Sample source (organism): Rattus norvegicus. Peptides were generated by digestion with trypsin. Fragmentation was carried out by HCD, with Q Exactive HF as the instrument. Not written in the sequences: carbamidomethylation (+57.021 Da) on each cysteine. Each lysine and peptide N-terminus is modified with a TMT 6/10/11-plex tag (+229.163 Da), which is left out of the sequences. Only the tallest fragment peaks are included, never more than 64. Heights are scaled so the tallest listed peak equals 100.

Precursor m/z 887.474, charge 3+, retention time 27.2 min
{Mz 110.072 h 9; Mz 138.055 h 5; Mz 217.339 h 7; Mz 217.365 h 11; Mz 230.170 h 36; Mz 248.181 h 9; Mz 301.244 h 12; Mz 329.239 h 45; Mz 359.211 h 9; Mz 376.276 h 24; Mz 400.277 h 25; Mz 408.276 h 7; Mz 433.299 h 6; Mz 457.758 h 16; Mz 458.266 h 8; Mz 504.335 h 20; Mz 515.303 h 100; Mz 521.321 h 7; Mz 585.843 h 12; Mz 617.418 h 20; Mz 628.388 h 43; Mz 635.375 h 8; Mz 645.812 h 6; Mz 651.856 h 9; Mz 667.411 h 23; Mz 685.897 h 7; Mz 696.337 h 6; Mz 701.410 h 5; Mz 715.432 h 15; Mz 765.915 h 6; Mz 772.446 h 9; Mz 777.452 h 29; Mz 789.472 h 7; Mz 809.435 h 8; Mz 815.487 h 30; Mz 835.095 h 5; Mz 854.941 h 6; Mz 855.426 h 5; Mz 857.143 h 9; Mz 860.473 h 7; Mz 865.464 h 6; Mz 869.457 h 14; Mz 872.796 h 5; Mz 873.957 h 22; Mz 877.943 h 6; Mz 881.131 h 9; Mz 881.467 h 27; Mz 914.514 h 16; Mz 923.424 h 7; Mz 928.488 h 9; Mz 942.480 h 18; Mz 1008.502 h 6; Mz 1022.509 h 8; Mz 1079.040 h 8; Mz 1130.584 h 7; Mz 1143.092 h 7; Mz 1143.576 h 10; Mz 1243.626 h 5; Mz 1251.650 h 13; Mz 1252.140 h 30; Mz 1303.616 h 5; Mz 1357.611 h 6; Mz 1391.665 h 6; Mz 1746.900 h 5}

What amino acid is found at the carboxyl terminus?
The residue is lysine (K).

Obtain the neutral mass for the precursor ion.
2659.400 Da, which is the difference m/z − 1.00728 multiplied by 3.

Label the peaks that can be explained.
y1 376.276
y2 504.335
y3 617.418
y4 777.452
y5 914.514
y5++ 457.758
y7 1130.584
y8++ 645.812
y9 1391.665
y9++ 696.337
b1 359.211
b3++ 408.276
b5++ 521.321
b6++ 585.843
b7++ 635.375
b8++ 685.897
b9++ 765.915
b10++ 809.435
b11 1746.900
b11++ 873.957
b12++ 942.480
b13++ 1022.509
b14++ 1079.040
y15-NH3++ 1143.092
p-H2O+++ 881.467
H immonium 110.072
whole tag 230.170

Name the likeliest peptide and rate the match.
1) EVKPEEVTCSEHCLQK: secure, 99%

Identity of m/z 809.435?
The peak at m/z 809.435 comes from b10++, that is, the first 10 residues (EVKPEEVTCS), charge 2+.

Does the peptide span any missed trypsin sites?
None.

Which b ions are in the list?
b1, b3, b5, b6, b7, b8, b9, b10, b11, b12, b13 and b14.